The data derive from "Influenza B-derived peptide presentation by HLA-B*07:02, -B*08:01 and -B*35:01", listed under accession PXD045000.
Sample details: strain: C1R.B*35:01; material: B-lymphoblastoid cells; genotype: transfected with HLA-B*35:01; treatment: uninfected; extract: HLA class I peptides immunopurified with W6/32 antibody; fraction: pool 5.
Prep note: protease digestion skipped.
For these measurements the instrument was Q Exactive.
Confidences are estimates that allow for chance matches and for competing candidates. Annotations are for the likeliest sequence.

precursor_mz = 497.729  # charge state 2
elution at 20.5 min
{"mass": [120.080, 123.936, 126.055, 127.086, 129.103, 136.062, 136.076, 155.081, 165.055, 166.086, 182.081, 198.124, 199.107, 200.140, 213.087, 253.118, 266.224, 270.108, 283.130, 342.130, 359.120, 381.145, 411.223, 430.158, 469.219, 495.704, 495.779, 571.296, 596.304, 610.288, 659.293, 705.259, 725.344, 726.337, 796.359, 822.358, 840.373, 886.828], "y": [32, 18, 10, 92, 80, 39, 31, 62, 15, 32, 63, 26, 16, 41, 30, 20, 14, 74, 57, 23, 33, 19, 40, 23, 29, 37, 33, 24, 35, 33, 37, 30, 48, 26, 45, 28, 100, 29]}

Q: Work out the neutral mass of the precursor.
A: 993.443 Da; that is (m/z − 1.00728) times 2.

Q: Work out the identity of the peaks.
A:
182.081 y1+
283.130 y2+
411.223 y3+
596.304 y5+
725.344 y6+
840.373 y7+
469.219 y8++
155.081 b2+
270.108 b3+
822.358 y7-H2O+
381.145 b4-H2O+
127.086 a2+
200.140 AK internal
213.087 PD internal
342.130 PDE internal
359.120 DEN internal
430.158 DENA internal
136.076 immonium Y

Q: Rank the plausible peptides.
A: GPDENAKTY
Conf.: 0.99

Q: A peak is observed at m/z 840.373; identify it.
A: The peak at m/z 840.373 is the ion y7+, which here means the last 7 residues (DENAKTY), charge 1+.

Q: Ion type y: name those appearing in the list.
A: y1, y2, y3, y5, y6, y7 and y8.

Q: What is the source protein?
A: Tyrosine-protein phosphatase non-receptor type 6 (PTPN6, P29350), residues 313 to 321.